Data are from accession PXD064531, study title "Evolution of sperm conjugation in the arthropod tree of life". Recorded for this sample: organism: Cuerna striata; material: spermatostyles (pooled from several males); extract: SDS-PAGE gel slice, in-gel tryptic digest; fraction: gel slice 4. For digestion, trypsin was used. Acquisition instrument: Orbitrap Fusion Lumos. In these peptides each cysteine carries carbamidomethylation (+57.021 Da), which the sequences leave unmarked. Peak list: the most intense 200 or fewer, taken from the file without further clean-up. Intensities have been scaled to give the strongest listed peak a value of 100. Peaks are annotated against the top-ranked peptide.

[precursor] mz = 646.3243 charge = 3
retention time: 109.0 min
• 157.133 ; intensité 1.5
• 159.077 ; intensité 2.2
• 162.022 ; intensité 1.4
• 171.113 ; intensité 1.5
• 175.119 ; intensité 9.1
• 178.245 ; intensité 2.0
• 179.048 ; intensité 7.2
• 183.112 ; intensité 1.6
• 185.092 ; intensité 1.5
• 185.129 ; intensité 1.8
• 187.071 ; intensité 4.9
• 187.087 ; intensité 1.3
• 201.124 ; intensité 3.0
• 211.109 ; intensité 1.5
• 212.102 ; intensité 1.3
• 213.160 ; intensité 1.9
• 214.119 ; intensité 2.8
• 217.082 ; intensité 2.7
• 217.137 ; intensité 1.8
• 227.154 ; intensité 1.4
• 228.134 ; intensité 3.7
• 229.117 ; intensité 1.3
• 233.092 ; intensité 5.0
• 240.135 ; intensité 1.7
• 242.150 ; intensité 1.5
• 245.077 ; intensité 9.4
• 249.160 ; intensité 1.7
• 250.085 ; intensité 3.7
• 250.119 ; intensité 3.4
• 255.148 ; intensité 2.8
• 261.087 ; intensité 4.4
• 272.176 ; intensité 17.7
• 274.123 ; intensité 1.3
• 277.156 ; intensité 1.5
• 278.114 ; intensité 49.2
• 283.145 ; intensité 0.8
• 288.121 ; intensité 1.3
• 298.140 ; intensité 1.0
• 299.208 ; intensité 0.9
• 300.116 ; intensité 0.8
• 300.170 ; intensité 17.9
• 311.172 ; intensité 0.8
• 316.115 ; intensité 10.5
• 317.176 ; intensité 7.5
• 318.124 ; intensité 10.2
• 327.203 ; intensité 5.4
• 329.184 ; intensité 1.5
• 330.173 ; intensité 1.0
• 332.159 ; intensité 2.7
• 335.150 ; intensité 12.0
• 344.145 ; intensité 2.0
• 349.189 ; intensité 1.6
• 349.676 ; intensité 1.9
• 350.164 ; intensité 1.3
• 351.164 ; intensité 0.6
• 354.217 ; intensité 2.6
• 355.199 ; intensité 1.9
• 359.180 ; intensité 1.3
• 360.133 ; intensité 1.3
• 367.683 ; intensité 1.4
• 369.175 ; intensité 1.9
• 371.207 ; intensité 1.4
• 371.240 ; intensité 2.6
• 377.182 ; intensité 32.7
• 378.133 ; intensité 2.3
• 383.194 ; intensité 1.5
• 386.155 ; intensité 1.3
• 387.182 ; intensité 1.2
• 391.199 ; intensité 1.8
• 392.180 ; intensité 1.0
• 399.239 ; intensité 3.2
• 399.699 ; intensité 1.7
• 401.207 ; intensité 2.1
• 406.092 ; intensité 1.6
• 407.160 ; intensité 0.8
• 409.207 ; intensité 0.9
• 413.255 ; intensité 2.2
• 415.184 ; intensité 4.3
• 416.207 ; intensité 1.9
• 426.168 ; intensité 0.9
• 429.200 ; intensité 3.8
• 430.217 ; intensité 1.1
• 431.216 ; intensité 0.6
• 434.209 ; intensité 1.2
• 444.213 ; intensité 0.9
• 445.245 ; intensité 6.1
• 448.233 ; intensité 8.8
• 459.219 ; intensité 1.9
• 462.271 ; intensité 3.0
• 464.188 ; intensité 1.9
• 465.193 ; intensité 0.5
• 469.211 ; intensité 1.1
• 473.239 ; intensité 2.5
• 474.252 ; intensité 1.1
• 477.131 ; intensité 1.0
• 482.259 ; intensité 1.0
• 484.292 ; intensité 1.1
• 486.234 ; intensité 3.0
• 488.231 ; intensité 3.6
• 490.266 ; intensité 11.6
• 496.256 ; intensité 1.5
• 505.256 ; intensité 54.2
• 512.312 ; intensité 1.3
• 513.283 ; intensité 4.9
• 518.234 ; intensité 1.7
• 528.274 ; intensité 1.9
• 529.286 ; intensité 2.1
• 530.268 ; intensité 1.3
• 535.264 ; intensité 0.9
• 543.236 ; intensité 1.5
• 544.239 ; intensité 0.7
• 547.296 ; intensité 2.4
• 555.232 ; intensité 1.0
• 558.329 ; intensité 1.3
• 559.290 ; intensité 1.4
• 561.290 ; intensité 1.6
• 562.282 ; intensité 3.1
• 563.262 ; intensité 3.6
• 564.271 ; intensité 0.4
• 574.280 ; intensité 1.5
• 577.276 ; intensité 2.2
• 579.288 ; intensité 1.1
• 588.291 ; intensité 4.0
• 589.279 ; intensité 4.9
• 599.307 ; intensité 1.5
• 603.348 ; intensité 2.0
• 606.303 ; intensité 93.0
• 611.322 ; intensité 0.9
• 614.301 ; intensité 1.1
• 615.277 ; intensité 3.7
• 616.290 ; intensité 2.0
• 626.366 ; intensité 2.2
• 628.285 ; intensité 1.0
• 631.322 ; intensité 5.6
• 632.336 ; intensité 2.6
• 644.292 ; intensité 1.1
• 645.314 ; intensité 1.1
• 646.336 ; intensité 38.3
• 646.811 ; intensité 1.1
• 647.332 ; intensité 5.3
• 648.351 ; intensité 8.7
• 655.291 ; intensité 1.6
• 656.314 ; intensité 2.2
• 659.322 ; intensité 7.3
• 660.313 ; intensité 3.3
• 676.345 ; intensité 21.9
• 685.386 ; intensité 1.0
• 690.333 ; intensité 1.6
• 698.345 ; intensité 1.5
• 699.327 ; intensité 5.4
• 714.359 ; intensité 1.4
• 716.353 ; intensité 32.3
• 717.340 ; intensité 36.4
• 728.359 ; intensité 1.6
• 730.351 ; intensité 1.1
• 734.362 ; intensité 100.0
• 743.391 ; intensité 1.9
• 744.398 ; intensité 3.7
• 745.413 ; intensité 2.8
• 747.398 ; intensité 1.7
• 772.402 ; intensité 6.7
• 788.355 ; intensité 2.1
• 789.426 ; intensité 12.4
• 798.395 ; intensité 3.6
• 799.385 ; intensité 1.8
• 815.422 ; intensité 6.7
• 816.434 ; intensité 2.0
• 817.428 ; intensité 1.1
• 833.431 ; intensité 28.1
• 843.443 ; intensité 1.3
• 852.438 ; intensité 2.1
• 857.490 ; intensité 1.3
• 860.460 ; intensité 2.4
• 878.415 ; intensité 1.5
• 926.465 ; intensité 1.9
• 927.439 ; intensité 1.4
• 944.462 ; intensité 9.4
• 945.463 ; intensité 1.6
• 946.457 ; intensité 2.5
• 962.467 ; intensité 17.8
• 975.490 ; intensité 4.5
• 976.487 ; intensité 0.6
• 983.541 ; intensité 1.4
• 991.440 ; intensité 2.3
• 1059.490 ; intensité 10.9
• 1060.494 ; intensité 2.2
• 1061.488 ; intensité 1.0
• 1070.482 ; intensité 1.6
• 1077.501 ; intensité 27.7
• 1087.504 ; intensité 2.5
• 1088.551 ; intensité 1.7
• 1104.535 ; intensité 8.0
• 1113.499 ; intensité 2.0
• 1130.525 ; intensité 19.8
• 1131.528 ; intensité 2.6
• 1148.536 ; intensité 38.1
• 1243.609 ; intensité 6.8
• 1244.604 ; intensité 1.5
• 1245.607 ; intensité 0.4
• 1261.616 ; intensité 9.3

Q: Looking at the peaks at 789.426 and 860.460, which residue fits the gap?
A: The gap comes to 71.034. The residue that fits is alanine (A), residue mass 71.037.

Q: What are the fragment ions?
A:
| m/z | ion |
|---|---|
| 157.133 | int IA-CO |
| 159.077 | int TG |
| 171.113 | int GL |
| 175.119 | y1 |
| 185.129 | int IA |
| 187.071 | int AD |
| 201.124 | int EV-CO |
| 211.109 | int EV-H2O |
| 213.160 | int VL |
| 214.119 | int NV |
| 217.082 | int DE-CO |
| 228.134 | int VQ |
| 229.117 | int EV |
| 245.077 | int DE |
| 250.119 | a2 |
| 261.087 | b2-NH3 |
| 272.176 | int LW-CO |
| 274.123 | int LC |
| 278.114 | b2 |
| 300.170 | int LW |
| 311.172 | int VQT-H2O |
| 316.115 | int ADE |
| 318.124 | y2-NH3 |
| 327.203 | int NVL |
| 329.184 | int VQT |
| 335.150 | y2 |
| 344.145 | int DEV |
| 349.189 | a3 |
| 367.683 | y6(2+) |
| 371.207 | int WIA |
| 377.182 | b3 |
| 399.239 | int VLW |
| 413.255 | int LWI |
| 415.184 | int ADEV |
| 429.200 | int IADE |
| 448.233 | y3 |
| 462.271 | a4 |
| 473.239 | b4-NH3 |
| 484.292 | int LWIA |
| 486.234 | int WIAD |
| 488.231 | y4-NH3 |
| 490.266 | b4 |
| 505.256 | y4 |
| 513.283 | int NVLW |
| 588.291 | y5-H2O |
| 589.279 | y5-NH3 |
| 606.303 | y5 |
| 648.351 | a5 |
| 659.322 | b5-NH3 |
| 676.345 | b5 |
| 716.353 | y6-H2O |
| 717.340 | y6-NH3 |
| 734.362 | y6 |
| 772.402 | b6-NH3 |
| 789.426 | b6 |
| 815.422 | y7-H2O |
| 833.431 | y7 |
| 843.443 | b7-NH3 |
| 860.460 | b7 |
| 944.462 | y8-H2O |
| 945.463 | y8-H2O isotope |
| 962.467 | y8 |
| 975.490 | b8 |
| 976.487 | b8 isotope |
| 1059.490 | y9-H2O |
| 1060.494 | y9-H2O isotope |
| 1077.501 | y9 |
| 1087.504 | b9-NH3 |
| 1104.535 | b9 |
| 1130.525 | y10-H2O |
| 1131.528 | y10-H2O isotope |
| 1148.536 | y10 |
| 1243.609 | y11-H2O |
| 1244.604 | y11-H2O isotope |
| 1245.607 | y11-H2O 2nd isotope |
| 1261.616 | y11 |

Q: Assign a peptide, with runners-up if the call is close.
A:
1) YNVLWIADEVQTGLCR, near certain

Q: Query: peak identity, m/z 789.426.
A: m/z 789.426 is identified as b6, representing the first 6 residues (YNVLWI), charge 1+.

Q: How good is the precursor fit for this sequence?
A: The m/z should be 646.3244 in theory, so the error is -0.1 ppm.

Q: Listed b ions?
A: b2, b3, b4, b5, b6, b7, b8 and b9.